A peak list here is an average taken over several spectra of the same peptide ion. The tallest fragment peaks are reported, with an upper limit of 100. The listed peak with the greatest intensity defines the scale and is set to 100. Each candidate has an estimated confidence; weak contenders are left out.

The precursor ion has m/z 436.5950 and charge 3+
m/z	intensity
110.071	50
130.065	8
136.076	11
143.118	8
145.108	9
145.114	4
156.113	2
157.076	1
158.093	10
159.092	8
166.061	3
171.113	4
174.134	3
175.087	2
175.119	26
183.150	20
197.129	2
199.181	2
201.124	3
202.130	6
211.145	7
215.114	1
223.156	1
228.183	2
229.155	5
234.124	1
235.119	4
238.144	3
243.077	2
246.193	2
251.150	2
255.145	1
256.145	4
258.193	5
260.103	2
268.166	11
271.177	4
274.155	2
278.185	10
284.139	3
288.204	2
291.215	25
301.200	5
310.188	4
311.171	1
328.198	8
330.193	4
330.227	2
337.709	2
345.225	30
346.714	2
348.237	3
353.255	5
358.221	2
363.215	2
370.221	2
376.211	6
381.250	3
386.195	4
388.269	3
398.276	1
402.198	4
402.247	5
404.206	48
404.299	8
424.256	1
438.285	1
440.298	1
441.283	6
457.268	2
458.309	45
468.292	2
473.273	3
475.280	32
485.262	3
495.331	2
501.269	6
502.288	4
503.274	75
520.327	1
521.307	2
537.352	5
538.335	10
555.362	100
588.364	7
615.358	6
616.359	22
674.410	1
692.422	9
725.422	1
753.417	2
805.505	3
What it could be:
* (itraq4)-GW(ox)VIHPLGLR, probability 99%
Mods: an iTRAQ 4-plex tag on the N-terminus and oxidation on W2
Matched intensity: 77%
Bond coverage: 9 of 9
Peak identities:
mz,ion
555.362,y5
503.274,b3
110.071,imm. H
404.206,b2
458.309,y4
475.280,a3
345.225,y3
175.119,y1
616.359,b4
183.150,internal PL-CO
268.166,internal PLG
538.335,y5-NH3
278.185,y5++
158.093,y1-NH3
692.422,y6
145.108,tag ion
159.092,imm. W
328.198,y3-NH3
143.118,internal LG-CO
588.364,a4
211.145,internal PL
376.211,a2
202.130,b1
441.283,y4-NH3
386.195,b2-H2O
171.113,internal LG
271.177,y2-NH3
235.119,internal HP
473.273,b7-H2O++
485.262,b3-H2O
174.134,a1
805.505,y7
381.250,internal PLGL
288.204,y2
346.714,y6++
753.417,b5
251.150,internal IH
223.156,internal IH-CO
440.298,y4-H2O
725.422,a5

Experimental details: Sample species: Plasmodium falciparum. Peptides were fragmented with HCD.